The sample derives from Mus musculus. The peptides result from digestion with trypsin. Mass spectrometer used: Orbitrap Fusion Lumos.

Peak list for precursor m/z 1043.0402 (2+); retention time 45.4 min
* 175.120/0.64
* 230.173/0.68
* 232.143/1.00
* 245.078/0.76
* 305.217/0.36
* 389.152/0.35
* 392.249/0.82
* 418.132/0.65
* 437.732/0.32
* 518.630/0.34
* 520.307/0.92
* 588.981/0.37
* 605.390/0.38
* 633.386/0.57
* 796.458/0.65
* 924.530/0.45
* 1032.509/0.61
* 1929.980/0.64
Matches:
#1 (tmtpro)-SQLYQEC(cam)VLAEVEGR [firm]
Elemental formula: C83[13C]7H146N22[15N]2O30S
Calculated monoisotopic mass: 2084.0533 Da
Share of listed intensity explained: 64%
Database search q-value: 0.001
Protein: Regulator of G-protein signaling 12 (Rgs12, Q8CGE9)
Protein's organism: Mus musculus
Measured neutral mass: 2084.066 Da
Annotation:
y1 175.120
y2 232.143
tag ion 305.217
int. EC(cam)V 389.152
b1 392.249
b2 520.307
a3 605.390
b3 633.386
b4 796.458
b5 924.530
y9 1032.509